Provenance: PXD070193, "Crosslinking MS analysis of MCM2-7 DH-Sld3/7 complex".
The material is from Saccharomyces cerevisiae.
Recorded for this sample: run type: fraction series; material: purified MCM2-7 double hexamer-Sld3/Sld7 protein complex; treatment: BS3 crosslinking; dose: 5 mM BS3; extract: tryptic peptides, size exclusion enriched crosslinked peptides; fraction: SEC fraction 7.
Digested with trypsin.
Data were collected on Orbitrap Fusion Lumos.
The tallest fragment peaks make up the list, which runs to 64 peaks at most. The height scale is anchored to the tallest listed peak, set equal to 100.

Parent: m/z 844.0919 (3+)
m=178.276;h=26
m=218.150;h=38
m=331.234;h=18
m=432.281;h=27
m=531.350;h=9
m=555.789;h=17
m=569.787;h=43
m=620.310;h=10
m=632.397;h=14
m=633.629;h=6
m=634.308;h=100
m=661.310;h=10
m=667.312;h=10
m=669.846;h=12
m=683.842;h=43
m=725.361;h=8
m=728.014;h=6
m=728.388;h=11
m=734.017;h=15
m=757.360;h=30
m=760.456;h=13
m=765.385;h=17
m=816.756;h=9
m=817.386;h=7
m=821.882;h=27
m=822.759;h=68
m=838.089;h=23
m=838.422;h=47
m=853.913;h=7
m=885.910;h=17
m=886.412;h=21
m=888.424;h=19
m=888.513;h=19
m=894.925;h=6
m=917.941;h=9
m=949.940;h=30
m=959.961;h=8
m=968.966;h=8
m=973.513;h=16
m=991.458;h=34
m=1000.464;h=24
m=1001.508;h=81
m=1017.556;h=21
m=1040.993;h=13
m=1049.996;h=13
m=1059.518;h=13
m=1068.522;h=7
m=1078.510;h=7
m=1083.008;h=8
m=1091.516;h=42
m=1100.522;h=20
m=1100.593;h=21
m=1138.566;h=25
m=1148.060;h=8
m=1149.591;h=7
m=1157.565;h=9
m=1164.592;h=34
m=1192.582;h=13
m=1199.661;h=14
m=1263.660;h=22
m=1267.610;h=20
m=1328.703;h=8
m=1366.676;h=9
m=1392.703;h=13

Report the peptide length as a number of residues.
The peptide has 22 residues.

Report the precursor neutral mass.
Taking the proton mass 1.00728 off the m/z and then multiplying by 3 gives 2529.254 Da.

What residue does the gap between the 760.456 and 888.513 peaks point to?
The spacing comes out at 128.057. That corresponds to glutamine (Q), residue mass 128.059.

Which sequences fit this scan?
  MTDVDRVAIHEVM(ox)EQQTVTIAK (confidence 99%)

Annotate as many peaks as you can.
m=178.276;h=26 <?>
m=218.150;h=38 <y2>
m=331.234;h=18 <y3>
m=432.281;h=27 <y4>
m=531.350;h=9 <y5>
m=555.789;h=17 <?>
m=569.787;h=43 <b10^2>
m=620.310;h=10 <?>
m=632.397;h=14 <y6>
m=633.629;h=6 <?>
m=634.308;h=100 <b11^2>
m=661.310;h=10 <?>
m=667.312;h=10 <?>
m=669.846;h=12 <?>
m=683.842;h=43 <b12^2>
m=725.361;h=8 <?>
m=728.014;h=6 <?>
m=728.388;h=11 <y19^3>
m=734.017;h=15 <?>
m=757.360;h=30 <b13^2>
m=760.456;h=13 <y7>
m=765.385;h=17 <y13^2>
m=816.756;h=9 <?>
m=817.386;h=7 <b7>
m=821.882;h=27 <b14^2>
m=822.759;h=68 <parent-CH4SO^3>
m=838.089;h=23 <parent-H2O^3>
m=838.422;h=47 <parent-NH3^3>
m=853.913;h=7 <?>
m=885.910;h=17 <b15^2>
m=886.412;h=21 <b15^2 isotope>
m=888.424;h=19 <b8>
m=888.513;h=19 <y8>
m=894.925;h=6 <?>
m=917.941;h=9 <?>
m=949.940;h=30 <b16^2>
m=959.961;h=8 <?>
m=968.966;h=8 <?>
m=973.513;h=16 <a9>
m=991.458;h=34 <b17-H2O^2>
m=1000.464;h=24 <b17^2>
m=1001.508;h=81 <b9>
m=1017.556;h=21 <y9>
m=1040.993;h=13 <b18-H2O^2>
m=1049.996;h=13 <b18^2>
m=1059.518;h=13 <?>
m=1068.522;h=7 <?>
m=1078.510;h=7 <?>
m=1083.008;h=8 <?>
m=1091.516;h=42 <b19-H2O^2>
m=1100.522;h=20 <b19^2>
m=1100.593;h=21 <y10-CH4SO>
m=1138.566;h=25 <b10>
m=1148.060;h=8 <b20-H2O^2>
m=1149.591;h=7 <y20^2>
m=1157.565;h=9 <?>
m=1164.592;h=34 <y10>
m=1192.582;h=13 <b21^2>
m=1199.661;h=14 <y11-CH4SO>
m=1263.660;h=22 <y11>
m=1267.610;h=20 <b11>
m=1328.703;h=8 <y12-CH4SO>
m=1366.676;h=9 <b12>
m=1392.703;h=13 <y12>